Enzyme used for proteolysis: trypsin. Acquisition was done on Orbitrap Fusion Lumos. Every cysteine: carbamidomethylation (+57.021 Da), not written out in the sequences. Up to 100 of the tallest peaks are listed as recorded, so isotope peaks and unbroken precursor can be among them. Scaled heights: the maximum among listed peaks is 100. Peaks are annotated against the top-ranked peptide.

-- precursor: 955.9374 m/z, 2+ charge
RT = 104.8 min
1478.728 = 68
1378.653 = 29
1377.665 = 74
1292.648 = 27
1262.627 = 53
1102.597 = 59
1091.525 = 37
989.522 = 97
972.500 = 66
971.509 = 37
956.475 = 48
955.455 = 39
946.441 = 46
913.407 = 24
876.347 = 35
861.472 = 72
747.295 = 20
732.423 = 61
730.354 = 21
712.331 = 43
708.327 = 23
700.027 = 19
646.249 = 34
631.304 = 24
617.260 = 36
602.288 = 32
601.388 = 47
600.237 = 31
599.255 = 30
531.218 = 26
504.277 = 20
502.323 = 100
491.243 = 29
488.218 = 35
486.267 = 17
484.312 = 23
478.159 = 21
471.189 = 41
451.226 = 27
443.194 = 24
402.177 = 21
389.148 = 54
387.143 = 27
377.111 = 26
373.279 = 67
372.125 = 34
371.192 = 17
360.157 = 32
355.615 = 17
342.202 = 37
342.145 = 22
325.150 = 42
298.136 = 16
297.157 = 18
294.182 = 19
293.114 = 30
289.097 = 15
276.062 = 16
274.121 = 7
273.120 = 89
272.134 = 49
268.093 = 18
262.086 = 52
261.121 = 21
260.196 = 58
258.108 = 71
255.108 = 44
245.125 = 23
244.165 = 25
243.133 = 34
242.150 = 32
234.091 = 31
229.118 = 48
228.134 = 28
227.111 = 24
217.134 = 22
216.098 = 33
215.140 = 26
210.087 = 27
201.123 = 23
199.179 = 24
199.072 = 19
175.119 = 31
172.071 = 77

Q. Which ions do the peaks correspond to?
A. 502.323: y4, 989.522: y8, 273.120: b3, 172.071: b2, 1377.665: y11, 861.472: y7, 1478.728: y12, 373.279: y3, 972.500: y8-NH3, 732.423: y6, 1102.597: y9, 260.196: y2, 389.148: internal DCI, 1262.627: y10, 601.388: y5, 255.108: b3-H2O, 971.509: y8-H2O, 342.202: internal VEL, 488.218: internal QEMV, 360.157: internal EMV, 377.111: internal CTD, 531.218: internal CIQE, 245.125: a3, 484.312: y4-H2O, 342.145: internal EMV-H2O, 478.159: internal TCTD, 402.177: internal CIQ, 486.267: y8-H2O^2, 371.192: internal IQE, 274.121: b3 13C

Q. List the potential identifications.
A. GNTCTDCIQEMVELLK
Match probability: 99%

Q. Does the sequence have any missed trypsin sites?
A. There are none.

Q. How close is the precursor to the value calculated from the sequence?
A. Referenced to the computed m/z of 955.9365, the error is +1.0 ppm.